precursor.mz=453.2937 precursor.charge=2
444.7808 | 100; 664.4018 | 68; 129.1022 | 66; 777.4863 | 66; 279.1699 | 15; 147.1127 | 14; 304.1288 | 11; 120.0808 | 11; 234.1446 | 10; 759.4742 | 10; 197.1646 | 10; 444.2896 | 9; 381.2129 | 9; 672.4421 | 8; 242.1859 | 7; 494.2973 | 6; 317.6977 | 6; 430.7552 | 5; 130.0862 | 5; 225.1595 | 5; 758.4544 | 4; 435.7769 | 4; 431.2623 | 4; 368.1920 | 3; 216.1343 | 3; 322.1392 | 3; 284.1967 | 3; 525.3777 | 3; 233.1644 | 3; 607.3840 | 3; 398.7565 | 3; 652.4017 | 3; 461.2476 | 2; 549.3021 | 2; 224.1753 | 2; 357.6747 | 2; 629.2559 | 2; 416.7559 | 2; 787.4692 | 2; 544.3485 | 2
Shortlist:
1. KLGLLFSK (confident, 99%)
PTMs: none
Precursor mass error: -1.9 ppm
Bond coverage: 7 of 7
Measured neutral mass: 904.573 Da
Order not shown by the fragments: none
Peak labels: 120.0808 immonium F; 129.1022 y1-H2O+; 130.0862 y1-NH3+; 147.1127 y1+; 216.1343 y2-H2O+; 224.1753 b2-H2O+; 225.1595 b2-NH3+; 234.1446 y2+; 242.1859 b2+; 284.1967 internal-LGL; 381.2129 y3+; 431.2623 internal-GLLF; 444.2896 precursor-H2O++; 444.7808 precursor-NH3++; 494.2973 y4+; 525.3777 b5+; 607.3840 y5+; 664.4018 y6+; 672.4421 b6+; 759.4742 b7+; 777.4863 y7+

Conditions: Recorded for this sample: run type: standard. The fragments were produced by HCD. Source: synthetic peptides.